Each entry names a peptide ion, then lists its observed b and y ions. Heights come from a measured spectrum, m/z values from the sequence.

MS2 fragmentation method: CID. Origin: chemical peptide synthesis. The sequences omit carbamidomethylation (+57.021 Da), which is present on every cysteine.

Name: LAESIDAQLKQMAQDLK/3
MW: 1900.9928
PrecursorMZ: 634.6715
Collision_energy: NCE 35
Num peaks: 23
185.1284 2 b2
260.1969 1 y2
314.1711 2 b3
401.2031 1 b4
481.2604 1 y8^2
503.2824 1 y4
514.2871 1 b5
535.2980 2 b10^2
537.8024 2 y9^2
574.3195 3 y5
599.3273 3 b11^2
601.8317 2 y10^2
694.8638 15 y12^2
700.3512 1 b7
705.3600 2 y6
751.4058 10 y13^2
794.9218 17 y14^2
821.9089 3 b15^2
828.4098 2 b8
833.4186 3 y7
859.4431 100 y15^2
878.4509 2 b16^2
894.9617 19 y16^2

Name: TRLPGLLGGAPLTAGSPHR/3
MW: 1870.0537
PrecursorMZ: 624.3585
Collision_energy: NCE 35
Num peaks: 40
277.1457 1 y5^2
312.1779 3 y2
312.6642 1 y6^2
319.7029 1 b6^2
363.1881 6 y7^2
371.2401 2 b3
376.2449 6 b7^2
404.7556 3 b8^2
409.2306 11 y3
433.2664 15 b9^2
468.2929 100 b4
496.2627 9 y4
503.7751 5 y10^2
517.3113 9 b11^2
525.3143 4 b5
532.2858 6 y11^2
553.2841 35 y5
560.7965 10 y12^2
573.8533 8 b12^2
617.3386 2 y13^2
638.3984 5 b6
659.8957 22 b14^2
673.8806 3 y14^2
688.4064 8 b15^2
702.3913 2 y15^2
725.3689 24 y7
731.9225 12 b16^2
750.9177 4 y16^2
751.4825 7 b7
780.4489 1 b17^2
807.4597 3 y17^2
808.5040 4 b8
838.4530 7 y8
848.9783 6 b18^2
865.5254 8 b9
935.5057 42 y9
936.5625 74 b10
1006.5428 2 y10
1120.5858 2 y12
1146.6993 2 b12

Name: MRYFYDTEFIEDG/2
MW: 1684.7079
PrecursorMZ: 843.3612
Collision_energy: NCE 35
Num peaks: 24
288.1489 3 b2
320.1089 10 y3
433.1929 10 y4
451.2122 2 b3
580.2613 13 y5
598.2806 13 b4
627.2684 22 b9^2
683.8105 45 b10^2
709.3039 8 y6
748.3317 72 b11^2
761.3439 29 b5
777.8410 5 y12^2
805.8452 100 b12^2
810.3516 16 y7
876.3709 20 b6
925.3785 6 y8
977.4186 18 b7
1088.4419 11 y9
1106.4612 49 b8
1235.5103 5 y10
1253.5295 55 b9
1366.6136 75 b10
1398.5736 5 y11
1495.6562 7 b11

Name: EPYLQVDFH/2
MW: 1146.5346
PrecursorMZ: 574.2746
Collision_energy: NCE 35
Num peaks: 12
303.1452 21 y2
379.6952 2 y6^2
418.1721 80 y3
461.2269 48 y7^2
503.2500 3 b4
509.7533 2 y8^2
517.2405 100 y4
645.2991 76 y5
758.3832 17 y6
845.4039 6 b7
921.4465 8 y7
992.4724 2 b8